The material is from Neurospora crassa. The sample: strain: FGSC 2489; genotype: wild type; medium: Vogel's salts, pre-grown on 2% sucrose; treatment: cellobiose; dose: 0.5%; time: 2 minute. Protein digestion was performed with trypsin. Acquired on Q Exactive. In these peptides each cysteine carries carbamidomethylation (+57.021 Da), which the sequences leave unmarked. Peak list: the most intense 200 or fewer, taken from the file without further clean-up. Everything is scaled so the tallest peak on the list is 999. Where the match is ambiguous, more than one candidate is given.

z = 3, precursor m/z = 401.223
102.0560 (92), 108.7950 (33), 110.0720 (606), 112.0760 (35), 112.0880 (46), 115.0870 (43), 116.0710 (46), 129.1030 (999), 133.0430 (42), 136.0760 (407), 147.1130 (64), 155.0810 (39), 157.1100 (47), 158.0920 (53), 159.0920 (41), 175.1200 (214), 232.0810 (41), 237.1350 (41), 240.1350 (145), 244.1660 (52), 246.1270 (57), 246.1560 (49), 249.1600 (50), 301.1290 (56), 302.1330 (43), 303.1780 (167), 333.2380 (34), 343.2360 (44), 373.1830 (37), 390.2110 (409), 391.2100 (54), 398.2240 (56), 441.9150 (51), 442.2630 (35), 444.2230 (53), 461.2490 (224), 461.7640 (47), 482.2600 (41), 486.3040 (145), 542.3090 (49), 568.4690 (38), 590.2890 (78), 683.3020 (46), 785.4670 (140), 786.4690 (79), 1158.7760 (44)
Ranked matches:
* IKEIQEASGAR, 95%
Modifications: none; Intensity explained: 30%; Backbone bonds with an ion: 6 of 10; Source protein: KH domain RNA binding protein (NCU09237, Q7SCU3); Position in protein: 230-240; Protein's organism: Neurospora crassa; Measured neutral mass: 1200.647 Da; Order not fixed by the main ion series: I1-Q5
Interpreted peaks: 390.2110 y4, 461.2490 y5, 175.1200 y1, 303.1780 y3, 102.0560 immonium E, 590.2890 y6, 398.2240 b7-NH3++, 158.0920 y1-NH3, 444.2230 y5-NH3, 246.1560 y2, 157.1100 y1-H2O, 112.0880 immonium R-NH3, 343.2360 a3, 373.1830 y4-NH3